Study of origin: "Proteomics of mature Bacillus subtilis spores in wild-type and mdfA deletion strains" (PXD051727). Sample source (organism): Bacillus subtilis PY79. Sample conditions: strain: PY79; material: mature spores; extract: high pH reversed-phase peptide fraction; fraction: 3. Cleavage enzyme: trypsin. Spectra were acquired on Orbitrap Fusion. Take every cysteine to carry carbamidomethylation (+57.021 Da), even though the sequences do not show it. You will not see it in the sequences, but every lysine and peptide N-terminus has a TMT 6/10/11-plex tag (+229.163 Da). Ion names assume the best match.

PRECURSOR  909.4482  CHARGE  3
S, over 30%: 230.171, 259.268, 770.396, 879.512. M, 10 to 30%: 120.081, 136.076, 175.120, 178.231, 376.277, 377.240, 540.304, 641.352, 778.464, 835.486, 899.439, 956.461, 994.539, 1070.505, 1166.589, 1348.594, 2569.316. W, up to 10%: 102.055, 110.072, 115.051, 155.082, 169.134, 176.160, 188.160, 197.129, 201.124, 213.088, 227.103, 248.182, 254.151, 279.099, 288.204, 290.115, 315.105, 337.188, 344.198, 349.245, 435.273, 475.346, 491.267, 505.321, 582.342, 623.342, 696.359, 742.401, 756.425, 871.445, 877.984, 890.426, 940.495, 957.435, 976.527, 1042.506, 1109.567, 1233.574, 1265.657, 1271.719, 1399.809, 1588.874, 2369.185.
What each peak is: 175.120 (y(1) +R) | 288.204 (y(2) +I) | 435.273 (y(3) +F) | 582.342 (y(4) +F) | 778.464 (y(6) +PV) | 879.512 (y(7) +T) | 994.539 (y(8) +N[Deamidated]) | 1109.567 (y(9) +N[Deamidated]) | 1166.589 (y(10) +G) | 1265.657 (y(11) +V) | 377.240 (b(1) +F) | 540.304 (b(2) +Y) | 641.352 (b(3) +T) | 770.396 (b(4) +E) | 899.439 (b(5) +E) | 956.461 (b(6) +G) | 1070.505 (b(7) +N) | 1233.574 (b(8) +Y) | 1348.594 (b(9) +D) | 976.527 (y(8)-18) | 623.342 (b(3)-18) | 349.245 (a(1)) | 742.401 (a(4)) | 871.445 (a(5)) | 1042.506 (a(7)) | 169.134 (int(PV-28)) | 197.129 (int(PV)) | 279.099 (int(YD)) | 344.198 (int(PVF)) | 491.267 (int(PVFF)) | 102.055 (imm(E)) | 120.081 (imm(F)) | 136.076 (imm(Y)) | 230.171 (intact tag)
Possible sequences: {"FYTEEGNYDIVGN[Deamidated]N[Deamidated]TPVFFIR": "very strong"}
Modified residues: deamidation on N13 and deamidation on N14; Elemental formula: C124[13C]4H181N26[15N]O39; Calculated monoisotopic mass: 2725.3115 Da; Precursor error: +4.1 ppm; Backbone bonds with an ion: 19 of 20; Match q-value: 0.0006; Protein: Vegetative catalase (katA, P26901); Position in protein: 115-135; Organism: Bacillus subtilis; Order not fixed by the main ion series: P16-V17